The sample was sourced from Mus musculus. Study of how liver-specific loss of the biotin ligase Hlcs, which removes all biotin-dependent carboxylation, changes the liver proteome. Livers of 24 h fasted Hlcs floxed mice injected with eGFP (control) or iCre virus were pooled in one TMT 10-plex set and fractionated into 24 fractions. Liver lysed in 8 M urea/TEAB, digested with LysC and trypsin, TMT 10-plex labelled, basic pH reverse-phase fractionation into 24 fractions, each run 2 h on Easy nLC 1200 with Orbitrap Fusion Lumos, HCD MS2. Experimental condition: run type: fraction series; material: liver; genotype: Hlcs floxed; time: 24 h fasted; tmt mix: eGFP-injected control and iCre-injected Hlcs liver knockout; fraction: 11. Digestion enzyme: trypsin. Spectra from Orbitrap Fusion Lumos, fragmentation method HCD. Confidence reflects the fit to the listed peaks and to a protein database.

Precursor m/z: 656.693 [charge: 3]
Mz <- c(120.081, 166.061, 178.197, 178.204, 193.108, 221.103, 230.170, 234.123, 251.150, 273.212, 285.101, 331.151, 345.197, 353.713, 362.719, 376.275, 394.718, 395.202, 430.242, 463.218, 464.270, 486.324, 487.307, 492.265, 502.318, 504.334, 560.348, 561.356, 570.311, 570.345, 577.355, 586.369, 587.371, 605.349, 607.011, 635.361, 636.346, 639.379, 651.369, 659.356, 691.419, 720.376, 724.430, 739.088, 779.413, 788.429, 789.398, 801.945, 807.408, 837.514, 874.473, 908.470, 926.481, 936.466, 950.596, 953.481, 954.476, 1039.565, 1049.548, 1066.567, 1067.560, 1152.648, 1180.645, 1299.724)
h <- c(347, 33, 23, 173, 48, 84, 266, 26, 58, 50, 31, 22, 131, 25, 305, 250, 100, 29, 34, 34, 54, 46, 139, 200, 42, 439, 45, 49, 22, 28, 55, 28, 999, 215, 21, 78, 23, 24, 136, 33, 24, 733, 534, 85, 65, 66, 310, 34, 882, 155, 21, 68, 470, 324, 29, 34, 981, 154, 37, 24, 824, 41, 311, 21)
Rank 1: [TMT6plex]-DFIDSFLIHM[Oxidation]QK[TMT6plex] (confidence 0.99)
Modifications: a TMT 6/10/11-plex tag on the N-terminus, oxidation on M10 and a TMT 6/10/11-plex tag on K12
Chemical formula: C85[13C]8H144N18[15N]2O24S
Calculated monoisotopic mass: 1967.0592 Da
Bonds covered: 11 of 11
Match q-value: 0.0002
From protein: Cytochrome P450 2A12 (Cyp2a12, P56593)
Residues: 265-276
Neutral mass: 1967.057 Da
Stretches of unproven order: none
Peak identities: 587.371 (y3-CH4SO), 954.476 (b6), 807.408 (b5), 1067.560 (b7), 720.376 (b4), 724.430 (y4-CH4SO), 926.481 (a6), 504.334 (y2), 120.081 (immonium F), 936.466 (b6-H2O), 1180.645 (b8), 789.398 (b5-H2O), 362.719 (y4-CH4SO^2), 230.170 (tag ion), 376.275 (y1), 605.349 (b3), 492.265 (b2), 837.514 (y5-CH4SO), 1039.565 (a7), 487.307 (y2-NH3), 651.369 (y3), 345.197 (b1), 394.718 (y4^2), 635.361 (p-CH4SO^3), 788.429 (y4), 779.413 (a5), 251.150 (internal IH), 577.355 (a3), 464.270 (a2), 486.324 (y2-H2O), 1152.648 (a8), 1049.548 (b7-H2O), 463.218 (internal FIDS), 659.356 (b9^2), 285.101 (internal HM[Oxidation]), 950.596 (y6-CH4SO), 1299.724 (y9-CH4SO)